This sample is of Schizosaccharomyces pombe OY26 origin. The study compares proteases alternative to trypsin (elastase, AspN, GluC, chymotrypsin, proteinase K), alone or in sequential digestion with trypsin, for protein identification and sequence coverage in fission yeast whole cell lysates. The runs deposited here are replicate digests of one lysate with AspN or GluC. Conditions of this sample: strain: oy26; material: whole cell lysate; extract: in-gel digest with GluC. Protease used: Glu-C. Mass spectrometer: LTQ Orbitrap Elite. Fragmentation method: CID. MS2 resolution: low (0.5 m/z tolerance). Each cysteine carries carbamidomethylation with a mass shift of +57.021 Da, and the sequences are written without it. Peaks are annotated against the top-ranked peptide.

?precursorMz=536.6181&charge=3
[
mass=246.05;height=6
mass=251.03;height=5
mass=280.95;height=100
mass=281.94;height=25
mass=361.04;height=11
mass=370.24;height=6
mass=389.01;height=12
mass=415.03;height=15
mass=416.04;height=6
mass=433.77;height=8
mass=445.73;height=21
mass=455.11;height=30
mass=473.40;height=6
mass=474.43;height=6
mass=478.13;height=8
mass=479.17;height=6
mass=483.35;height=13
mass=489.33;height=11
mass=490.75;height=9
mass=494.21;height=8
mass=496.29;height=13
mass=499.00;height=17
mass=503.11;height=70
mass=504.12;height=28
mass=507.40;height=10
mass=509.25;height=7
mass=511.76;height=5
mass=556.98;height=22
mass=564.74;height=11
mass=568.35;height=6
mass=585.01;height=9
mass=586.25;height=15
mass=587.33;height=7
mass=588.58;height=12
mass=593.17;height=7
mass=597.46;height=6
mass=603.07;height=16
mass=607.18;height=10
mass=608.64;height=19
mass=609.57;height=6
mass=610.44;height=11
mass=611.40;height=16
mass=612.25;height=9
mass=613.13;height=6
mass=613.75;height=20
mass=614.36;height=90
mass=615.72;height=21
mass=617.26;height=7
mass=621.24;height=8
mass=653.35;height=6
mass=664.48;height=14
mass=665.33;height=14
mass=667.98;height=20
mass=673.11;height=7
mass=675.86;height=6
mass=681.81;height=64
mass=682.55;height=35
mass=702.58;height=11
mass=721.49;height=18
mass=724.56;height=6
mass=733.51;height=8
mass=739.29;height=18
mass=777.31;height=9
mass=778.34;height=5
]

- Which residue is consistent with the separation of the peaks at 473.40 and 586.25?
  A difference of 112.85 is observed; it matches leucine or isoleucine (L/I), residue mass 113.08.

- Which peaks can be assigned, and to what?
  y2 246.05, y4 496.29, y5 611.40, y6 739.29, y9++ 511.76, y12++ 675.86, y13++ 733.51, b5 473.40, b6 586.25, b11++ 556.98, b13++ 681.81, b6 13C 587.33

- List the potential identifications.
  AADKSLPADKDIHIN, almost certain

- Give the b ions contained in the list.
  b5, b6, b11 and b13.

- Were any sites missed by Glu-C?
  It has none.

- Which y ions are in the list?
  y2, y4, y5, y6, y9, y12 and y13.